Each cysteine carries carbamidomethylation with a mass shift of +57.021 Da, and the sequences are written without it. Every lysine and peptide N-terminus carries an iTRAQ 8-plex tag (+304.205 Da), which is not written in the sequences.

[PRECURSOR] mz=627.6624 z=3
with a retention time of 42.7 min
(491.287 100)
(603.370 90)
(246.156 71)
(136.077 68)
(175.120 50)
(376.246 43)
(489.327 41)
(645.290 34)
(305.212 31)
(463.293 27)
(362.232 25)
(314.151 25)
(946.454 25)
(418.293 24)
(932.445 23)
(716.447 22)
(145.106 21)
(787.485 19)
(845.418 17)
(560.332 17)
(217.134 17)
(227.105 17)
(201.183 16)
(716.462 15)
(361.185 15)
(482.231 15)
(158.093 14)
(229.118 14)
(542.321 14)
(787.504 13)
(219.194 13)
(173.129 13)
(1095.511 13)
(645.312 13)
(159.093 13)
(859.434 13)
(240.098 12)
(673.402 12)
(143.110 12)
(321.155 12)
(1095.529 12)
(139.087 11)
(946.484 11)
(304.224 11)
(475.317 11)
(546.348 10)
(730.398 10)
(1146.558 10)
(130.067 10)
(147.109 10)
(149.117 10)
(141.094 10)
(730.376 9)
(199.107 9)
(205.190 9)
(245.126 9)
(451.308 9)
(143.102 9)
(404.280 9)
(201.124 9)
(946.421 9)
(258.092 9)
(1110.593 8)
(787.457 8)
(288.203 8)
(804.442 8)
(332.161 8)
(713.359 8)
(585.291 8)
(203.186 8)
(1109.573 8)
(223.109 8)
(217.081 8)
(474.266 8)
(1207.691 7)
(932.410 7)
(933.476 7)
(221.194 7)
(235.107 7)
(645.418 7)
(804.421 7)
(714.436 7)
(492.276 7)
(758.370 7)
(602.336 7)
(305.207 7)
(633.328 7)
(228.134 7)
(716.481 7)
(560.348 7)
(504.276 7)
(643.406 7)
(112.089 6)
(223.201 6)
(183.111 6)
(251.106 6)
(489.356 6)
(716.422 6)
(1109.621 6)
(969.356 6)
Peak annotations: 175.12 [y1 +R], 246.16 [y2 +A], 361.19 [y3 +D], 474.27 [y4 +L], 602.34 [y5 +Q], 730.38 [y6 +Q], 859.43 [y7 +E], 946.45 [y8 +S], 1146.56 [y10 +SL], 491.29 [b1 +W], 158.09 [y1-17], 585.29 [y5-17], 713.36 [y6-17], 804.44 [b4-18], 463.29 [a1], 560.35 [a2], 314.15 [internal PFS-18], 332.16 [internal PFS], 159.09 [Imm-W], 305.21 [tag ion]
Leading candidate: WPFSLSEQQLDAR
P(correct): 0.99
PTMs: only the fixed ones | Bonds covered: 10 of 12 | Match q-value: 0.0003 | Observed mass: 1879.965 Da | Residues whose order the peaks leave open: P2-F3, S4-L5

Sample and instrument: Material from Felis catus was analysed. The sample: time: 7 days post-infection. The proteins underwent trypsin digestion. Instrument of acquisition: TripleTOF 5600.